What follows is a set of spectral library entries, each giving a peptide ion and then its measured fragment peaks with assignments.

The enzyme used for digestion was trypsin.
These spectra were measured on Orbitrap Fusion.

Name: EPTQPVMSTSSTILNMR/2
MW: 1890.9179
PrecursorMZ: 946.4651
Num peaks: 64
162.978 2
167.638 2
168.927 2
169.133 30 PV-CO internal
173.542 10
175.119 16 y1
181.097 18
191.081 2
197.128 17 PV internal
199.107 16 a2
202.348 2
208.108 2
209.092 31 b2-H2O
212.103 15 TQ-H2O internal
213.558 2
214.049 2
226.118 2 QP internal
227.102 3 b2
230.113 39 TQ internal
238.665 2
258.107 2
264.134 3
266.113 3
274.118 2
280.165 2
282.144 12
289.133 2 y2-NH3
292.129 18
306.159 4 y2
309.155 27 PTQ-H2O internal
310.139 19 b3-H2O
327.166 41 PTQ internal
345.176 2
355.040 2
363.203 4
381.212 3
403.176 4 y3-NH3
410.203 4
415.200 4 PVMS internal
420.192 4
438.198 38 b4-H2O
456.208 7 b4
472.313 2
533.285 13 y4
535.250 8 b5-H2O
541.259 2
589.296 4
606.324 3
634.322 8 b6-H2O
646.370 9 y5
747.417 4 y6
774.391 4
834.451 15 y7
892.521 2
921.479 25 y8
962.089 2
1022.529 33 y9
1109.561 63 y10
1240.599 68 y11
1240.761 3
1339.669 16 y12
1341.615 2
1418.715 4 y13-H2O
1436.721 100 y13
Estimated probability: 99%

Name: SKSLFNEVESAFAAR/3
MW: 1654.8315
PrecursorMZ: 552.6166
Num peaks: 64
120.080 41 F immonium
129.102 19
149.158 11
164.039 16
173.537 42
173.553 24
181.272 15
206.017 15
216.134 26 b2
224.227 15
263.564 16
267.974 17
317.191 27 y3
336.190 19
354.894 15
370.284 15
396.055 17
406.176 17
438.467 16
441.455 18
442.887 14
458.222 15
461.247 15
464.261 81 y4
472.388 14
472.431 14
483.646 14
508.970 15
535.300 29 y5
568.592 14
568.927 17
574.234 16
580.995 16
622.330 94 y6
638.405 15
647.570 13
647.837 16
684.556 15
691.162 18
707.511 21
733.360 26 y7-H2O
751.372 100 y7
781.617 18
802.809 16
806.403 20 b7
807.951 15
838.123 15
850.096 16
892.260 15
909.712 17
913.009 17
915.610 16
947.014 16
1019.305 17
1020.654 15
1084.116 14
1087.246 14
1131.908 15
1231.755 15
1315.711 15
1369.356 18
1476.704 15
1556.286 16
1628.328 15
Estimated probability: 99%

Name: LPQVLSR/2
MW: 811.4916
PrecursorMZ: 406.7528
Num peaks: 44
130.061 3
157.109 2 y1-H2O
158.092 7 y1-NH3
175.119 26 y1
182.128 5
183.113 7 LS-H2O internal
183.149 9 a2
185.165 2 VL-CO internal
198.124 14 PQ-CO internal
200.139 7 QV-CO internal
201.124 3 LS internal
202.118 2
210.124 3
211.144 4 b2
213.160 2 VL internal
226.118 37 PQ internal
228.134 7 QV internal
244.140 2 y2-H2O
245.124 18 y2-NH3
262.151 17 y2
292.679 8 y5-H2O++
323.207 3
324.191 1
325.186 13 PQV internal
339.202 2 b3
340.197 2
341.218 3 QVL internal
341.697 14 y6-NH3++
350.210 18 y6++
357.224 3 y3-H2O
358.208 10 y3-NH3
375.235 30 y3
410.277 2 a4
438.271 3 b4
439.267 2
456.292 3 y4-H2O
457.277 2 y4-NH3
474.303 87 y4
567.321 3
584.351 16 y5-H2O
585.335 42 y5-NH3
602.361 100 y5
682.386 2 y6-NH3
699.414 30 y6
Estimated probability: 99%

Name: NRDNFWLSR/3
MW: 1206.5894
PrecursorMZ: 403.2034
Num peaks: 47
120.081 36 F immonium
129.102 33
130.065 1
130.086 29
147.113 28
159.092 7 W immonium
166.061 3
175.119 3 y1
176.082 10
204.077 5
221.103 45
231.088 1
235.108 9
242.103 1 b4-NH3++
245.124 1 y2-NH3
249.098 54
253.093 3
262.151 3 y2
263.102 8
267.149 4
276.170 3
281.088 4
292.140 3
294.181 21
336.130 4
346.115 2
347.171 5
364.125 100
375.235 8 y3
382.153 1
386.179 1 b3
393.683 1
400.161 2
428.156 2
441.249 8
465.188 3
472.225 1 a4
483.199 37 b4-NH3
493.183 1
500.221 6 b4
511.194 20
556.277 12
561.314 3 y4
612.257 2
619.295 6 a5
630.266 2 b5-NH3
647.290 2 b5
Estimated probability: 99%

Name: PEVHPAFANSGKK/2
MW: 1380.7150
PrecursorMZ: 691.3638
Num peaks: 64
129.102 11 y1-H2O
130.086 2 y1-NH3
147.113 3 y1
156.077 2
162.103 2
166.061 3
186.124 4 GK internal
190.097 3
199.108 4 a2
209.139 7 VH-CO internal
220.108 3
227.102 22 b2
235.118 3 HP internal
237.134 11 VH internal
275.207 2 y2
316.165 2 b6++
326.171 16 b3
332.229 2 y3
346.151 2
364.160 1
366.177 3 EVH internal
387.201 2 PAFA internal
394.172 16
419.262 3 y4
435.235 18 a4
445.219 4 b4-H2O
460.253 4 y9++
463.229 25 b4
484.220 1
501.245 1 PAFAN internal
519.777 7 y10-H2O++
528.782 10 y10++
533.304 4 y5
560.282 1 b5
571.251 2
578.317 4 y11++
588.277 2 PAFANS internal
604.342 4 y6
618.311 2 b12++
627.322 2
628.273 1
631.319 2 b6
633.837 1 y12-H2O++
642.838 3 y12++
673.352 1
682.356 2 precursor-H2O++
751.409 6 y7
773.394 9
778.388 2 b7
791.405 4
822.447 8 y8
849.425 2 b8
901.491 5 y9-H2O
902.478 5 y9-NH3
910.449 1
919.499 100 y9
963.468 2 b9
1038.547 3 y10-H2O
1050.498 2 b10
1056.558 12 y10
1089.510 1 b11-H2O
1107.522 4 b11
1155.626 3 y11
1235.616 1 b12
Estimated probability: 99%

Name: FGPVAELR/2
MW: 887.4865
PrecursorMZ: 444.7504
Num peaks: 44
120.081 53 F immonium
127.087 9 GP-CO internal
132.081 1
149.045 2
155.082 12 GP internal
158.093 3 y1-NH3
167.056 2
169.134 46 PV-CO internal
175.119 13 y1
177.102 10 a2
197.129 13 PV internal
201.087 2 AE internal
205.097 8 b2
225.043 1
226.155 4
254.150 4 GPV internal
268.166 3 PVA internal
271.177 6 y2-NH3
288.203 38 y2
300.155 1 VAE internal
302.150 2 b3
314.171 1 AEL internal
325.187 1 GPVA internal
341.018 2
342.706 26 y6++
359.029 21
371.216 1 y7++
373.224 2
382.208 2
397.209 3 PVAE internal
399.236 1 y3-H2O
400.218 1 y3-NH3
417.246 11 y3
453.246 1
470.273 1 y4-H2O
471.256 3 y4-NH3
488.283 100 y4
570.325 1 y5-NH3
587.352 67 y5
597.336 2
667.379 2 y6-NH3
684.405 33 y6
724.401 2 y7-NH3
741.427 41 y7
Estimated probability: 99%